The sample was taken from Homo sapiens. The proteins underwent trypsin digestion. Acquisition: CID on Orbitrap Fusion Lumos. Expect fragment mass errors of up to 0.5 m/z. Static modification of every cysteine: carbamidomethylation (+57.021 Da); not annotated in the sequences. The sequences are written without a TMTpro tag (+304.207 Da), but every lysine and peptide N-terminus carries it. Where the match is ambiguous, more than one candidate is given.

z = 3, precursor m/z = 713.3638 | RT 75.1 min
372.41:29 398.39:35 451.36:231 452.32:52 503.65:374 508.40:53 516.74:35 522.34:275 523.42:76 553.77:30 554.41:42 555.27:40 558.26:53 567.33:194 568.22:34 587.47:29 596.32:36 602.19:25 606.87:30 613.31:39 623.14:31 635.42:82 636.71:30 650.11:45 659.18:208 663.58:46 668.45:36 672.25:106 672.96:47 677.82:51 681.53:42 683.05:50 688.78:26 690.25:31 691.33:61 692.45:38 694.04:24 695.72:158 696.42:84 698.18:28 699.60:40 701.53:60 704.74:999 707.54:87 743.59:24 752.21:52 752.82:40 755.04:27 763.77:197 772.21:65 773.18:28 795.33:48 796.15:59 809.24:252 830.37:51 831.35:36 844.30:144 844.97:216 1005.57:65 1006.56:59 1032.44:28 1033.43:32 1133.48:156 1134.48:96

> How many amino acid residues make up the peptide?
12 residues in total.

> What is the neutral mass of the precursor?
2137.070 Da, where the mass equals 3 times (m/z − 1.00728).

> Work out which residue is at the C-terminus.
Lysine, written K.

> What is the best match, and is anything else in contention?
CCM[Oxidation]PYTPICIAK (99%)

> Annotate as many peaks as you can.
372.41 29 ?
398.39 35 ?
451.36 231 y1
452.32 52 y1 isotope
503.65 374 y6^2
508.40 53 ?
516.74 35 ?
522.34 275 y2
523.42 76 y2 isotope
553.77 30 y7^2
554.41 42 ?
555.27 40 ?
558.26 53 ?
567.33 194 b6^2
568.22 34 ?
587.47 29 ?
596.32 36 ?
602.19 25 ?
606.87 30 ?
613.31 39 ?
623.14 31 ?
635.42 82 y3
636.71 30 ?
650.11 45 ?
659.18 208 ?
663.58 46 ?
668.45 36 ?
672.25 106 b8^2
672.96 47 ?
677.82 51 ?
681.53 42 ?
683.05 50 ?
688.78 26 ?
690.25 31 ?
691.33 61 ?
692.45 38 ?
694.04 24 ?
695.72 158 ?
696.42 84 ?
698.18 28 ?
699.60 40 ?
701.53 60 ?
704.74 999 ?
707.54 87 precursor-18^3
743.59 24 ?
752.21 52 ?
752.82 40 ?
755.04 27 ?
763.77 197 ?
772.21 65 b3
773.18 28 b3 isotope
795.33 48 ?
796.15 59 ?
809.24 252 b10^2
830.37 51 ?
831.35 36 ?
844.30 144 b11^2
844.97 216 ?
1005.57 65 y6
1006.56 59 ?
1032.44 28 b5
1033.43 32 ?
1133.48 156 b6
1134.48 96 b6 isotope

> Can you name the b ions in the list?
b3, b5, b6, b8, b10 and b11.

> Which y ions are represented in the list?
y1, y2, y3, y6 and y7.

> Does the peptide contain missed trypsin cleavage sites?
Missed cleavages: none.

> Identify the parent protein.
Xaa-Pro aminopeptidase 1 (XPNPEP1, Q9NQW7), residues 308 to 319.